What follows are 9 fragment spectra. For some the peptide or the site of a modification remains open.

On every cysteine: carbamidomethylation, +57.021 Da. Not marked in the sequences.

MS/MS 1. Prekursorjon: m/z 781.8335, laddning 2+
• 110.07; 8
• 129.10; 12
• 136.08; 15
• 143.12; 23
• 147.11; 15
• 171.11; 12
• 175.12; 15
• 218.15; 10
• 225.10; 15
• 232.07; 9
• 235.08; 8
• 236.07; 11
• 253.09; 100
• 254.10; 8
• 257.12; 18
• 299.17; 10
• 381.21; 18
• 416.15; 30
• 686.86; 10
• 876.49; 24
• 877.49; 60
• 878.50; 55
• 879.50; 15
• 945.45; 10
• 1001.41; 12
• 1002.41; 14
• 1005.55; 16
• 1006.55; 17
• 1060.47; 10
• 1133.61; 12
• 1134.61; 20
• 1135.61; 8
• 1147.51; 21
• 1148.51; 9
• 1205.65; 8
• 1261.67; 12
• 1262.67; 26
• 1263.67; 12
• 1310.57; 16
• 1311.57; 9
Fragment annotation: 129.10 = y1-H2O, 143.12 = a1, 147.11 = y1, 171.11 = b1, 299.17 = b2, 1006.55 = b8, 1134.61 = y9
Putative peptide: [Acetyl]-QKES[Phospho]GEPKELS[Phospho]K picked at isotope +1
Conf.: 99%
Close rivals: -
Share of listed intensity explained: 15%; Cleavages seen: 5 of 11; Measured neutral mass: 1561.652 Da (M+1 peak)

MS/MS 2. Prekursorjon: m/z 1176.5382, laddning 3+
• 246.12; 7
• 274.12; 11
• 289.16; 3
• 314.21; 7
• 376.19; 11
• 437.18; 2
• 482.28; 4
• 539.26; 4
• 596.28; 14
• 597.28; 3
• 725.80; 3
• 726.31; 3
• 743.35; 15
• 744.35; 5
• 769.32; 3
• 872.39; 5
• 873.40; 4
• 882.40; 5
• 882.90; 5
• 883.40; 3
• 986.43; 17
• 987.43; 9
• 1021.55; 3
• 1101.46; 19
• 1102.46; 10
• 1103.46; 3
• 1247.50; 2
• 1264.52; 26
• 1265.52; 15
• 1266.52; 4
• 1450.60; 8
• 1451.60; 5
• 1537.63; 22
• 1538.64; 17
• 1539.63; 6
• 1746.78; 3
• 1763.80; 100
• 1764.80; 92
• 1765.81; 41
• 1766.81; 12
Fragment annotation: none made
Putative peptide: unassigned
Measured neutral mass: 3526.593 Da

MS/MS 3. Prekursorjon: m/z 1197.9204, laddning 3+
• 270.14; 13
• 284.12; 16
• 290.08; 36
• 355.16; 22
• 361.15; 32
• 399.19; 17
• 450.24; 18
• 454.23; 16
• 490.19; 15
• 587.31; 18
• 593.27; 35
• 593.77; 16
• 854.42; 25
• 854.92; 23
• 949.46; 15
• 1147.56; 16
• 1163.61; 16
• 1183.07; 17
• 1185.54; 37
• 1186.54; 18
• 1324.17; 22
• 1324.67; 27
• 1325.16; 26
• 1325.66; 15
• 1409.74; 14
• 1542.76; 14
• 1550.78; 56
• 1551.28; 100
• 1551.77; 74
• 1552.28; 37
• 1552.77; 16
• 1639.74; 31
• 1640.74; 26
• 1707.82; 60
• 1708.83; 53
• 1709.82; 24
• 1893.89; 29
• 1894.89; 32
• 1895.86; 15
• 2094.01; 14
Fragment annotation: none made
Putative peptide: no reliable match
Measured neutral mass: 3590.739 Da

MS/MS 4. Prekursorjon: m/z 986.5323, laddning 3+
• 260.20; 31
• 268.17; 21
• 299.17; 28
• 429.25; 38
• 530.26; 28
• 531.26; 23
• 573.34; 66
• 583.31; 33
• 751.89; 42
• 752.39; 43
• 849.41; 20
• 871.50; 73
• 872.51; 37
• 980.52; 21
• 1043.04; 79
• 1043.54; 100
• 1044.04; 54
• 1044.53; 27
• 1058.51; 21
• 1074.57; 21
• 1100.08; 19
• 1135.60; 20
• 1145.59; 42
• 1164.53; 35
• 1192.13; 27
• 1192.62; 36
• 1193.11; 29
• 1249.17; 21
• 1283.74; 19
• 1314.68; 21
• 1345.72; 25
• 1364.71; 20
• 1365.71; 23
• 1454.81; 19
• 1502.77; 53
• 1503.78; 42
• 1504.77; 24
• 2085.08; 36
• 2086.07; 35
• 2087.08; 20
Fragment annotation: none made
Putative peptide: no reliable match
Measured neutral mass: 2956.575 Da

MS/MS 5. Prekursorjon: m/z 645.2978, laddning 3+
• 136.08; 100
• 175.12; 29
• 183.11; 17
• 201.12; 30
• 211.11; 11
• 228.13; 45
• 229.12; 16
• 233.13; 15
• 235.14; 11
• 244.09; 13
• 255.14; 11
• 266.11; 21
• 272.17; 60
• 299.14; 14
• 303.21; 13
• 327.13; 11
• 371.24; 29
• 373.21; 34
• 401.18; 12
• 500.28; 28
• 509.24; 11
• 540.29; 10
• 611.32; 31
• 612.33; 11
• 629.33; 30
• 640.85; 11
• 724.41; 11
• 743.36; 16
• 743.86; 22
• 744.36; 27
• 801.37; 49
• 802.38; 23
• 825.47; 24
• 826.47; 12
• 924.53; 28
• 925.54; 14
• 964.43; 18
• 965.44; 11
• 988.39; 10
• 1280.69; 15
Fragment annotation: none made
Putative peptide: unidentified
Measured neutral mass: 1932.872 Da

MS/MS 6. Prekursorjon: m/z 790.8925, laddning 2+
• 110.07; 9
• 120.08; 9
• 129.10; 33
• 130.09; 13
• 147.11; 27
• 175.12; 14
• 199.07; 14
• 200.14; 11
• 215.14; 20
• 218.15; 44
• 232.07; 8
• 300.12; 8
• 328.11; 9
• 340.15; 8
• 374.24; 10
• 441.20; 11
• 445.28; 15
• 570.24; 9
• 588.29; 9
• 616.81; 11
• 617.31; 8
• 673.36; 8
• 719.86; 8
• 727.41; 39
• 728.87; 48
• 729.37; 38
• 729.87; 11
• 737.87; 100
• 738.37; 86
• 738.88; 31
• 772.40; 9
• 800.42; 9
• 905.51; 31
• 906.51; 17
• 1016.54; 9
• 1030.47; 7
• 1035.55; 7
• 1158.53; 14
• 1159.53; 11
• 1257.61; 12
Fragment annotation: none made
Putative peptide: unknown
Measured neutral mass: 1579.770 Da

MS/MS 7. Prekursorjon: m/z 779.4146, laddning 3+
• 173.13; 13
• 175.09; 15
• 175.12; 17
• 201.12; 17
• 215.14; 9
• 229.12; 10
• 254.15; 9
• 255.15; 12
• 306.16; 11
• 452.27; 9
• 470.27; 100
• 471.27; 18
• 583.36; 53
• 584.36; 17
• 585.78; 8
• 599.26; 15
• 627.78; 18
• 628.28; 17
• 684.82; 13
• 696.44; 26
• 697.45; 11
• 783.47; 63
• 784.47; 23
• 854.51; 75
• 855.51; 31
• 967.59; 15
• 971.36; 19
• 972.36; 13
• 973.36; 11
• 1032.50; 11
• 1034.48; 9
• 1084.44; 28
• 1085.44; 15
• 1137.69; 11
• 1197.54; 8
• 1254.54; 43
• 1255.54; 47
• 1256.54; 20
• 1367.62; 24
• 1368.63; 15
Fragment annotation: none made
Putative peptide: none found
Measured neutral mass: 2335.222 Da

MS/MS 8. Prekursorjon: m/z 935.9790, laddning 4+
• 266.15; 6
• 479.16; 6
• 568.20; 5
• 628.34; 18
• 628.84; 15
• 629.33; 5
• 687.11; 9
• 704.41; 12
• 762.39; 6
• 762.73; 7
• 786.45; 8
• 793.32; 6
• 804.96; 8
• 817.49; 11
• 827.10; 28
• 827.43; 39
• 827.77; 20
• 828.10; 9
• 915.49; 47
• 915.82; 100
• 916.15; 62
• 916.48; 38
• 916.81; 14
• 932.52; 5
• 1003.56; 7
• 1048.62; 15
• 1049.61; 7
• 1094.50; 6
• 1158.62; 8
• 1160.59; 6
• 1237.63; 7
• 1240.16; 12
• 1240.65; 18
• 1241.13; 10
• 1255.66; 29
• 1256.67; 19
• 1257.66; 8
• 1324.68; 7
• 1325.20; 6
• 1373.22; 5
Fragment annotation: none made
Putative peptide: unidentified
Measured neutral mass: 3739.887 Da

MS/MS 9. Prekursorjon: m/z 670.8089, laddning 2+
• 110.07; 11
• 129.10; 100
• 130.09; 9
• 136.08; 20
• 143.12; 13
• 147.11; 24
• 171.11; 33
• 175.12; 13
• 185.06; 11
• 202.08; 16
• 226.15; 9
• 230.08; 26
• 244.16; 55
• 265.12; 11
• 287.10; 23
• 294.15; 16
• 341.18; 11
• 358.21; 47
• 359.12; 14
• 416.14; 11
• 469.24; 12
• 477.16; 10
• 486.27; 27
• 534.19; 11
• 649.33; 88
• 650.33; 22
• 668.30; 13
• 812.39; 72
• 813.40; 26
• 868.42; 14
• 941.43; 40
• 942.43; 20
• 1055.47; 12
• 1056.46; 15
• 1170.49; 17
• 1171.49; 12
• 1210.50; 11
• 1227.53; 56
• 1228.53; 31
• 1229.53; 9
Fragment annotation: none made
Putative peptide: not identified
Measured neutral mass: 1339.603 Da

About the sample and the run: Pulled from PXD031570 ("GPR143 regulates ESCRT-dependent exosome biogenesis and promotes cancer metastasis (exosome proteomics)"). This one is from Homo sapiens. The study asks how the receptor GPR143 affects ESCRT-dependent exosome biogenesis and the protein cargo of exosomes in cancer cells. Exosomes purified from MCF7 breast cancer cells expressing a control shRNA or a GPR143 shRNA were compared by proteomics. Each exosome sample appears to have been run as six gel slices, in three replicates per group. These spectra were measured on Q Exactive. Fragment m/z values are accurate only to about 0.5.